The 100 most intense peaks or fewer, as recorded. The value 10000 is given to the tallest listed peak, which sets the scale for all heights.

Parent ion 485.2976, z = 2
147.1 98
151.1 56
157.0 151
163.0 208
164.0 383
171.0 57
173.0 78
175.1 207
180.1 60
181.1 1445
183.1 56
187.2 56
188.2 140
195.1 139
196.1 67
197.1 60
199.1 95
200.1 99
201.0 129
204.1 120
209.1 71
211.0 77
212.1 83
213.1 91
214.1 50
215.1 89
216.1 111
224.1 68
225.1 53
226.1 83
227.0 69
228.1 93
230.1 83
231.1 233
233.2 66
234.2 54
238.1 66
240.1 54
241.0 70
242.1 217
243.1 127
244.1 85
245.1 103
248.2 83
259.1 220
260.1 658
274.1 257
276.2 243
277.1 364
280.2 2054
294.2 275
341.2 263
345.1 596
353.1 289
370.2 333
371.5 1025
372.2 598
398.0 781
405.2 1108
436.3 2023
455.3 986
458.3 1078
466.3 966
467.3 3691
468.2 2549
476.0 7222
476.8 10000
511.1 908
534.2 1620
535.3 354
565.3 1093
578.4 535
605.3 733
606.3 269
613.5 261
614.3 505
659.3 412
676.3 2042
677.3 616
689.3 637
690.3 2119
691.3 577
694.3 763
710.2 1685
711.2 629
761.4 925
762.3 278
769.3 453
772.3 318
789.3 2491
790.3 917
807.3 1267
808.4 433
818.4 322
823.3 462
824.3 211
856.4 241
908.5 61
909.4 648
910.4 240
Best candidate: R(+6)LEEAALR(+6) [99%]
Modified residues: a heavy SILAC label on R1 and a heavy SILAC label on R8
Calculated monoisotopic mass: 968.5806 Da
Precursor error: +0.1 ppm
Intensity explained: 38%
Cleavages seen: 7 of 7
Protein match: PAT complex subunit CCDC47 (CCDC47, Q96A33)
Location: 455-462
Taxon: Homo sapiens
Precursor neutral mass: 968.581 Da
Stretches of unproven order: none
Peak assignments: y1 181.1, y2 294.2, y4 436.3, y5 565.3, y6 694.3, y7 807.3, b3 405.2, b4 534.2, b5 605.3, b6 676.3, b7 789.3, y1-H2O 163.0, y1-NH3 164.0, y2-NH3 277.1, b2-NH3 259.1, b6-NH3 659.3, b7-NH3 772.3, a7 761.4, prec-H2O^2+ 476.0, b4 isotope 535.3, b5 isotope 606.3, y7 isotope 808.4

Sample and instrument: The sample originates from Homo sapiens. SILAC-labelled 293T cells transfected with tagged constructs; streptavidin affinity purification; pooled samples on SDS-PAGE, in-gel trypsin digestion; nanoLC C18 reversed phase, Orbitrap Velos Pro, data-dependent Top20 CID. Experimental condition: strain: 293T; material: cell lysate; extract: streptavidin affinity purification. Proteolysis: trypsin. Instrument: LTQ Orbitrap Velos. Expect fragment mass errors of up to 0.5 m/z.